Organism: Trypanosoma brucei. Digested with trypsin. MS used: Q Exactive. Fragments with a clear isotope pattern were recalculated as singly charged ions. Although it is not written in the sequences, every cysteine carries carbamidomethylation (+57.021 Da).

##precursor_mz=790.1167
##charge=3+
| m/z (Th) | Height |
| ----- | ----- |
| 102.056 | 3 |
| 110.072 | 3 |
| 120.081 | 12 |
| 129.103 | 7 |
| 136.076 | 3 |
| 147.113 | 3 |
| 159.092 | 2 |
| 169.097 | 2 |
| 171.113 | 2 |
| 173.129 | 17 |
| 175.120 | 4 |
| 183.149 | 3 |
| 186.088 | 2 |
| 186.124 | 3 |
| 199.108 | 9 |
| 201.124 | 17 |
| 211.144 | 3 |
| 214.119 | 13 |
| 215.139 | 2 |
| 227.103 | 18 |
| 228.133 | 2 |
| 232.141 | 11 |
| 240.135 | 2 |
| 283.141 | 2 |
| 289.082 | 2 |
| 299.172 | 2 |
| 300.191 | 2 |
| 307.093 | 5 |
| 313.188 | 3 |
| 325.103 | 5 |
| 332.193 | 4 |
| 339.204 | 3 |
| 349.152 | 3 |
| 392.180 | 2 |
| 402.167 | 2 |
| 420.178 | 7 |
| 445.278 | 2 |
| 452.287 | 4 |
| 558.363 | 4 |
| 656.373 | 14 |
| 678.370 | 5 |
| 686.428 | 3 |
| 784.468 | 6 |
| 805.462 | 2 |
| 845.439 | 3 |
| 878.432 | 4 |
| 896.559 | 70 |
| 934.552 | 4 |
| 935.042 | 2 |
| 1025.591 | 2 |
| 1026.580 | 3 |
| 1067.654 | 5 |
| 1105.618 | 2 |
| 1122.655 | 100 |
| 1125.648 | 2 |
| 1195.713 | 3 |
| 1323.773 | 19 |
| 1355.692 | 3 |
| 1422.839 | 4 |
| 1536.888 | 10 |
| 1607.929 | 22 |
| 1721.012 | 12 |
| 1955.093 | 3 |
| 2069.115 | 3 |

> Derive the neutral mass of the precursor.
Taking the proton mass 1.00728 off the m/z and then multiplying by 3 gives 2367.328 Da.

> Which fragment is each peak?
mz,ion
175.12,y_1
232.14,y_2
656.37,y_6
784.47,y_7
1067.65,y_10
1195.71,y_12
1323.77,y_14
1422.84,y_15
1536.89,y_16
1607.93,y_17
1721.01,y_18
934.55,y_19 2+
1955.09,y_20
2069.12,y_21
201.12,b_2
300.19,b_3
1026.58,y_21-NH3 2+
173.13,a_2
186.09,int. GAG
228.13,int. VGA
299.17,int. IAN
349.15,int. NSF
120.08,immonium F

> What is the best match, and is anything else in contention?
1) SIVNSFIANVGAGAGLIKPLVDGR (99%)

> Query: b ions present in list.
b2 and b3.

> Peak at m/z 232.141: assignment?
m/z 232.141, ion y_2, the last 2 residues (GR), charge 1+.

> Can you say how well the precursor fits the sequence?
The theoretical value, m/z 790.1164, yields a relative error of +0.4 ppm.